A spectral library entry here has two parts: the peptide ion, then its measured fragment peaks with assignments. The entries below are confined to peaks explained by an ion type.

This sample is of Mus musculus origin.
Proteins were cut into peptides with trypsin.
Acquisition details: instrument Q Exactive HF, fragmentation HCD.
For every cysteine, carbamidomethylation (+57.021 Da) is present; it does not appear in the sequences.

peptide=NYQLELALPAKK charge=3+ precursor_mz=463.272
129.103, 10000 [y1-H2O]
130.087, 1143 [y1-NH3]
136.076, 9644 [imm(Y)]
141.102, 1024 [int(PA-CO)]
147.113, 1692 [y1]
169.097, 1094 [int(PA)]
200.140, 1068 [int(AK)]
215.140, 1377 [int(LE-CO)]
222.153, 930 [y4++]
243.134, 1488 [int(LE)]
250.119, 2842 [a2]
257.198, 912 [y2-H2O]
275.208, 2252 [y2]
297.192, 3569 [int(PAK)]
346.246, 1180 [y3]
406.172, 1720 [b3]
425.287, 834 [y4-H2O]
443.298, 9473 [y4]
556.383, 1544 [y5]
627.421, 1713 [y6]
740.503, 978 [y7]
Chance of being right: 99%

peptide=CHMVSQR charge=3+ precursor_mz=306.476
110.072, 8586 [imm(H)]
158.093, 2285 [y1-NH3]
175.119, 10000 [y1]
286.151, 3207 [y2-NH3]
298.097, 8933 [b2]
303.178, 2490 [y2]
390.210, 5612 [y3]
429.138, 3782 [b3]
Chance of being right: 95%